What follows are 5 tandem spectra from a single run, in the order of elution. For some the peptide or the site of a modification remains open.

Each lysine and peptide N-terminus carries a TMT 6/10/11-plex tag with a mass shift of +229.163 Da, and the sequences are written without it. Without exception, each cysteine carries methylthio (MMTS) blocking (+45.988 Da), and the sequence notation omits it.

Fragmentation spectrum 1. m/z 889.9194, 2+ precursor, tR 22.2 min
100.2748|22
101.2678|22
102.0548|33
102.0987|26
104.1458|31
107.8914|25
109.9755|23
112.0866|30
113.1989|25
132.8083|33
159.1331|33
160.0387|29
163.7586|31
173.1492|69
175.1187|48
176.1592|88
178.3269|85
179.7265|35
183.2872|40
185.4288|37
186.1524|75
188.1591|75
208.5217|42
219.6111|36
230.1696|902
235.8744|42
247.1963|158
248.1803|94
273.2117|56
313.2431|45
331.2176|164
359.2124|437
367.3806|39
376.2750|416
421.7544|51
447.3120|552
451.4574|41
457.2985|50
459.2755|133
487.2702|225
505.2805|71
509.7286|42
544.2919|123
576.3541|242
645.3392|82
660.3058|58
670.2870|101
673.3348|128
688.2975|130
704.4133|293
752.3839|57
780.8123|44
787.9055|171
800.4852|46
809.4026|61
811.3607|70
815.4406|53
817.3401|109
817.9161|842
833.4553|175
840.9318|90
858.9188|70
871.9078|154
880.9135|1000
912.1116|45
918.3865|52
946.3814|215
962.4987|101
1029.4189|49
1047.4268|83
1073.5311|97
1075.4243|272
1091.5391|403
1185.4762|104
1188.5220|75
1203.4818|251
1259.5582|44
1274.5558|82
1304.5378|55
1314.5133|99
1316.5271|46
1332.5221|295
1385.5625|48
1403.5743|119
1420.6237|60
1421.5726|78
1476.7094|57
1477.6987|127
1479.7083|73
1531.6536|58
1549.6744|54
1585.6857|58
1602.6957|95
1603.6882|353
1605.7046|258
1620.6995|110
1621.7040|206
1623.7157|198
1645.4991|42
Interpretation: unidentified

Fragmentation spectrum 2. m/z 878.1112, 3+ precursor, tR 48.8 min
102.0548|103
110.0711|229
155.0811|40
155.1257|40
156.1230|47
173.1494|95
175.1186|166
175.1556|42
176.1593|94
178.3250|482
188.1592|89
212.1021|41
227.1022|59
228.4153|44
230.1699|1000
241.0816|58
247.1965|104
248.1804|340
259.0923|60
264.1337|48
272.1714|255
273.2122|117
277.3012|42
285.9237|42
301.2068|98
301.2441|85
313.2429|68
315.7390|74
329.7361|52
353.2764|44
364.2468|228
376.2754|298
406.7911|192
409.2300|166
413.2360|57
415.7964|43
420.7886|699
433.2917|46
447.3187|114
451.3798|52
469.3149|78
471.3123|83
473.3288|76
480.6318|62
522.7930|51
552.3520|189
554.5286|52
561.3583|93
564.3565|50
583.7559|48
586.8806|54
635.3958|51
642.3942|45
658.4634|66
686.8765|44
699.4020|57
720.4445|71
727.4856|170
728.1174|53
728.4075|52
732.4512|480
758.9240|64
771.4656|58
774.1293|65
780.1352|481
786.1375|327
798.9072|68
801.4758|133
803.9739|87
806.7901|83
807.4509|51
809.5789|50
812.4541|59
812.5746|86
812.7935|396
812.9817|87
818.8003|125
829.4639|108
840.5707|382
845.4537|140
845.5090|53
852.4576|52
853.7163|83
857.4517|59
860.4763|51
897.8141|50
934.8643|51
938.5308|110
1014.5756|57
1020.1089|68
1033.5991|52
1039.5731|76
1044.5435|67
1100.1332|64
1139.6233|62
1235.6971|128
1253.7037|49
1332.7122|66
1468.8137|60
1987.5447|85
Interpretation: AKS[+79.9663]LPPS[+79.9663]PVTHS[+79.9663]PLLHPR
Posterior probability: 98%
Calculated mass: 2631.3146 Da
Mass error: -1.1 ppm
Explained intensity: 41%
Bonds covered: 9 of 17
Identified fragments: 110.0711 is imm. H; 175.1186 is y(1)+; 230.1699 is intact tag; 272.1714 is y(2)+; 273.2122 is a(1)+; 301.2068 is b(1)+; 329.7361 is b(2)++; 364.2468 is b(3)-H3PO4++; 409.2300 is y(3)+; 413.2360 is b(3)++; 420.7886 is b(4)-H3PO4++; 469.3149 is b(5)-H3PO4++; 635.3958 is y(5)+; 658.4634 is b(2)+; 699.4020 is b(9)-H3PO4++; 727.4856 is b(3)-H3PO4+; 732.4512 is y(6)+; 798.9072 is b(10)++; 801.4758 is y(7)-H3PO4+; 807.4509 is b(3)-H2O+; 840.5707 is b(4)-H3PO4+; 845.4537 is precursor-H3PO4+++; 1039.5731 is y(9)-H3PO4+; 1235.6971 is y(11)-H3PO4+

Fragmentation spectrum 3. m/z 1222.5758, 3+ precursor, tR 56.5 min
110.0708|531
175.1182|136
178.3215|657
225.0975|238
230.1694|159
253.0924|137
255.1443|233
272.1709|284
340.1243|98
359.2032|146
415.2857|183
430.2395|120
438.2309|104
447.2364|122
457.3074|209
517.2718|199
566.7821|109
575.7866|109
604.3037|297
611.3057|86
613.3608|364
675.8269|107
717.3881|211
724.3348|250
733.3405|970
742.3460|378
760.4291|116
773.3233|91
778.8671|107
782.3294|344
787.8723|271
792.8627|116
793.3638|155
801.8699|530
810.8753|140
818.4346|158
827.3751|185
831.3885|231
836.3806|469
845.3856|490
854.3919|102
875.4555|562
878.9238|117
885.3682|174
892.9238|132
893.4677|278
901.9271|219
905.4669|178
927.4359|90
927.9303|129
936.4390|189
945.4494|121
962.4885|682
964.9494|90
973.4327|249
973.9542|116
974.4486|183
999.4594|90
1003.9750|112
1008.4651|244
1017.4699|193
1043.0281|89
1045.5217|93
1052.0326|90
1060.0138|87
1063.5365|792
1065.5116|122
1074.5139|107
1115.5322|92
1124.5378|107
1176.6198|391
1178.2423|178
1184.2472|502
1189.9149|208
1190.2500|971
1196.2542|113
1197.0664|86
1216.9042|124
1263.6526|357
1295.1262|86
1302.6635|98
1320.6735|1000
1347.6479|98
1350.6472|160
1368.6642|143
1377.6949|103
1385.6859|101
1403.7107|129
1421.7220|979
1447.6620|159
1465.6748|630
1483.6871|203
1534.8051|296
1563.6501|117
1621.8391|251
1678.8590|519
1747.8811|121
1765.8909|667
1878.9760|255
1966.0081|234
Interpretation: ARSSFDSS[+79.9663]TAEN[+0.9840]HSLSGSLTGSLTGSTLSSASPR
Posterior probability: 90%
Calculated mass: 3664.7057 Da
Mass error: -0.0 ppm
Explained intensity: 68%
Bonds covered: 24 of 33
Identified fragments: 110.0708 is imm. H; 175.1182 is y(1)+; 225.0975 is int(HS); 230.1694 is intact tag; 253.0924 is int(N[+0.9840]H); 255.1443 is y(2)-NH3+; 272.1709 is y(2)+; 340.1243 is int(N[+0.9840]HS); 359.2032 is y(3)+; 430.2395 is y(4)+; 438.2309 is b(6)-H2O++; 447.2364 is b(6)++; 457.3074 is b(2)+; 517.2718 is y(5)+; 575.7866 is b(9)-H3PO4++; 604.3037 is y(6)+; 611.3057 is b(10)-H3PO4++; 613.3608 is b(4)-H2O+; 675.8269 is b(11)-H3PO4++; 717.3881 is y(7)+; 733.3405 is b(12)-H3PO4++; 760.4291 is b(5)-H2O+; 773.3233 is b(12)-H2O++; 782.3294 is b(12)++; 801.8699 is b(13)-H3PO4++; 818.4346 is y(8)+; 845.3856 is b(14)-H3PO4++; 875.4555 is b(6)-H2O+; 885.3682 is b(14)-H2O++; 893.4677 is b(6)+; 901.9271 is b(15)-H3PO4++; 905.4669 is y(9)+; 962.4885 is y(10)+; 973.9542 is b(17)-H3PO4++; 974.4486 is b(17)-H3PO4++ isotope; 1017.4699 is b(18)-H3PO4++; 1043.0281 is y(22)-H2O++; 1045.5217 is y(11)-H2O+; 1052.0326 is y(22)++; 1063.5365 is y(11)+; 1124.5378 is b(20)-H3PO4++; 1176.6198 is y(12)+; 1189.9149 is precursor-H3PO4+++; 1216.9042 is precursor-NH3+++; 1263.6526 is y(13)+; 1302.6635 is y(14)-H2O+; 1320.6735 is y(14)+; 1350.6472 is b(11)-H3PO4+; 1403.7107 is y(15)-H2O+; 1421.7220 is y(15)+; 1465.6748 is b(12)-H3PO4+; 1534.8051 is y(16)+; 1563.6501 is b(12)+; 1621.8391 is y(17)+; 1678.8590 is y(18)+; 1747.8811 is y(19)-H2O+; 1765.8909 is y(19)+; 1878.9760 is y(20)+; 1966.0081 is y(21)+

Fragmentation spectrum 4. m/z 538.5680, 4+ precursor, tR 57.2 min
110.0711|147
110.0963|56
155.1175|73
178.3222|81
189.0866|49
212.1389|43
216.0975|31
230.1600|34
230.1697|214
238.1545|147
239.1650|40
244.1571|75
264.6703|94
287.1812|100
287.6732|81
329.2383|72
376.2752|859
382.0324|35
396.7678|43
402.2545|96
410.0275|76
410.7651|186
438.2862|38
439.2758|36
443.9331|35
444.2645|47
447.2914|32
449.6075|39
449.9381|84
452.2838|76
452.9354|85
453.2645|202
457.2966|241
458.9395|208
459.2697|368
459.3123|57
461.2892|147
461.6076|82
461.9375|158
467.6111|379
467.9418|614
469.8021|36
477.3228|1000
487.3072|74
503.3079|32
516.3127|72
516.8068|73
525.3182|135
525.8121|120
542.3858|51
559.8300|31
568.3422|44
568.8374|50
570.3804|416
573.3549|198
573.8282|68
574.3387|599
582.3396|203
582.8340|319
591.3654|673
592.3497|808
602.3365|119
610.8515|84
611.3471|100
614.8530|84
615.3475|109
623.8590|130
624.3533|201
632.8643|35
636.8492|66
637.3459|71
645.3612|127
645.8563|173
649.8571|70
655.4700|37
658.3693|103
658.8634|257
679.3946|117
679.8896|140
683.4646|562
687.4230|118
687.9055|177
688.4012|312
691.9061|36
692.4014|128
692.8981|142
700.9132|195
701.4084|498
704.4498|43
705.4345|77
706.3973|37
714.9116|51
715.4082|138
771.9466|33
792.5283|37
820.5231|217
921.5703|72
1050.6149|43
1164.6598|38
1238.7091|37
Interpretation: VQLLHTQN[-17.0265]TSLINTK
Posterior probability: 45%
Next best: VQLLHTQ[-17.0265]NTSLINTK (25%); none of these (30%)
Identified fragments under the best match: 110.0711 is imm. H; 189.0866 is int(TS); 216.0975 is int(NT); 230.1600 is y(2)-H2O++; 230.1697 is intact tag; 239.1650 is y(2)++; 287.1812 is y(3)-H2O++; 287.6732 is y(3)-NH3++; 329.2383 is b(1)+; 376.2752 is y(1)+; 402.2545 is b(5)-NH3++; 410.7651 is b(5)++; 452.2838 is b(6)-H2O++; 457.2966 is b(2)+; 459.3123 is y(2)-H2O+; 461.2892 is b(6)++; 477.3228 is y(2)+; 503.3079 is y(7)++; 516.3127 is b(7)-H2O++; 516.8068 is b(7)-NH3++; 525.3182 is b(7)++; 542.3858 is a(3)+; 570.3804 is b(3)+; 573.3549 is y(3)-H2O+; 573.8282 is b(8)++; 574.3387 is y(3)-NH3+; 591.3654 is y(3)+; 615.3475 is b(9)-H2O++; 624.3533 is b(9)++; 655.4700 is a(4)+; 658.8634 is b(10)-H2O++; 683.4646 is b(4)+; 687.4230 is y(4)-NH3+; 704.4498 is y(4)+; 715.4082 is b(11)-H2O++; 771.9466 is b(12)-H2O++; 792.5283 is a(5)+; 820.5231 is b(5)+; 921.5703 is b(6)+

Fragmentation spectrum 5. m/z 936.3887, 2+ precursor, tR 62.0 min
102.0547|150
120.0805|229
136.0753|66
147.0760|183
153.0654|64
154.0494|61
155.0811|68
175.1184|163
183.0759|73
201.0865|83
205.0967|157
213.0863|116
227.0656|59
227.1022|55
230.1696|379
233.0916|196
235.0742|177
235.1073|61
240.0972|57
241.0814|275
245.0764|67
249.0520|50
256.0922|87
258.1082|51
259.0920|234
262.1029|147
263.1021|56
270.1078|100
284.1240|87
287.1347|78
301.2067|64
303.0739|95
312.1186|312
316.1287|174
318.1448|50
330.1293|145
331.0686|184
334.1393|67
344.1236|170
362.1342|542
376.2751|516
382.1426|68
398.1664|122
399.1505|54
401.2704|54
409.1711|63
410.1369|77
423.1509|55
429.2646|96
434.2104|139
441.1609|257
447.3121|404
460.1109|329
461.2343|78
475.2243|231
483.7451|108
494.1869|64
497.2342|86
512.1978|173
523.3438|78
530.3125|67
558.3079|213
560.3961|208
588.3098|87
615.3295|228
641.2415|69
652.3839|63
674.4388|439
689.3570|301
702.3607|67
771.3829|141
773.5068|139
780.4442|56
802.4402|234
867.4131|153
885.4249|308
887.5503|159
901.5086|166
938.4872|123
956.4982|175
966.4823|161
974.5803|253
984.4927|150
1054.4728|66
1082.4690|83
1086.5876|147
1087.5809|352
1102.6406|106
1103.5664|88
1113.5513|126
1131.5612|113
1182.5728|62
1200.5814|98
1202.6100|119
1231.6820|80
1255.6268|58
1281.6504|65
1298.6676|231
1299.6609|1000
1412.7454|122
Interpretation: AGAEGSS[+79.9663]NVFSM[+15.9949]FDQ
Posterior probability: 85%
Next best: none of these (15%)
Calculated mass: 1870.7648 Da
Mass error: -1.0 ppm
Explained intensity: 19%
Bonds covered: 9 of 14
Peptide ends: one end was not made by the enzyme
Identified fragments: 102.0547 is imm. E; 120.0805 is imm. F; 147.0760 is y(1)+; 230.1696 is intact tag; 245.0764 is y(2)-NH3+; 262.1029 is y(2)+; 301.2067 is b(1)+; 401.2704 is a(3)+; 409.1711 is y(3)+; 429.2646 is b(3)+; 530.3125 is a(4)+; 558.3079 is b(4)+; 615.3295 is b(5)+; 702.3607 is b(6)+; 771.3829 is b(7)-H3PO4+; 885.4249 is b(8)-H3PO4+; 984.4927 is b(9)-H3PO4+; 1054.4728 is a(9)+; 1082.4690 is b(9)+; 1131.5612 is b(10)-H3PO4+

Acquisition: Origin (species): Mus musculus. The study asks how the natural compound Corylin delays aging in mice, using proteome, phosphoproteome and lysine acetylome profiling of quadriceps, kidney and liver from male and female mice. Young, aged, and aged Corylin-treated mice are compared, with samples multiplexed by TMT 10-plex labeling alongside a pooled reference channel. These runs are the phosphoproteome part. The sample: strain: C57BL/6J; material: quadriceps muscle; extract: TiO2 phosphopeptide enrichment (acetyl-lysine flow-through); sex: female; mixed groups: young, aged, aged + Corylin, pooled reference. enzyme=trypsin. Note that the instrument was Orbitrap Fusion Lumos.